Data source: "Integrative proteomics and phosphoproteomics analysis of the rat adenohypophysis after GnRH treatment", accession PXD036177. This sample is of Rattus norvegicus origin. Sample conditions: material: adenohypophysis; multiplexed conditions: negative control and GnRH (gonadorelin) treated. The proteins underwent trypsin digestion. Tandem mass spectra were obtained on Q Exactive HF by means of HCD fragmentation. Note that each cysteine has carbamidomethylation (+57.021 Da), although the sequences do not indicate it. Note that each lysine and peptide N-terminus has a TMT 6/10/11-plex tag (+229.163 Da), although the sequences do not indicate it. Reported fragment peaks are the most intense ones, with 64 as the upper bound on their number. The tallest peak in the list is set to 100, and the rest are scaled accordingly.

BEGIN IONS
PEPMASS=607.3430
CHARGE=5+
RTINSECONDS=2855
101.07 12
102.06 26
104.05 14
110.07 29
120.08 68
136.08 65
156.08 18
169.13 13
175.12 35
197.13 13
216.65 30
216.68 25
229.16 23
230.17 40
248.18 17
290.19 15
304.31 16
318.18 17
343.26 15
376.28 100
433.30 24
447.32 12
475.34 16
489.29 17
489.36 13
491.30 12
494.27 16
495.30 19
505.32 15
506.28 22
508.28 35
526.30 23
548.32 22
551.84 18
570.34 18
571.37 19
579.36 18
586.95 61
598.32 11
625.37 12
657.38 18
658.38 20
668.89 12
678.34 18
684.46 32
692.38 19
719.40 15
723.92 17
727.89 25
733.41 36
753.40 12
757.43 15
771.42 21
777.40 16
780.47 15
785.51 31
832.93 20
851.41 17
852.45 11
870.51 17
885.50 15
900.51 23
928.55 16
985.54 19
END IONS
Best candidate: KCLELFSELAEDKENYK
Confidence: very strong
Elemental formula: C125[13C]16H226N26[15N]4O40S
Precursor mass error: +2.5 ppm
Bond coverage: 9 of 16
Source protein: Heat shock protein HSP 90-beta (Hsp90ab1, P34058)
Location: 411-427
Neutral mass: 3031.679 Da
Peak annotations: 376.28 y1 +K, 570.34 y5 2+, 692.38 y7 2+ +ED, 727.89 y8 2+ +A, 495.30 b4 2+, 551.84 b5 2+ +L, 625.37 b6 2+ +F, 668.89 b7 2+ +S, 733.41 b8 2+ +E, 102.06 E immonium, 120.08 F immonium, 136.08 Y immonium, 230.17 tag ion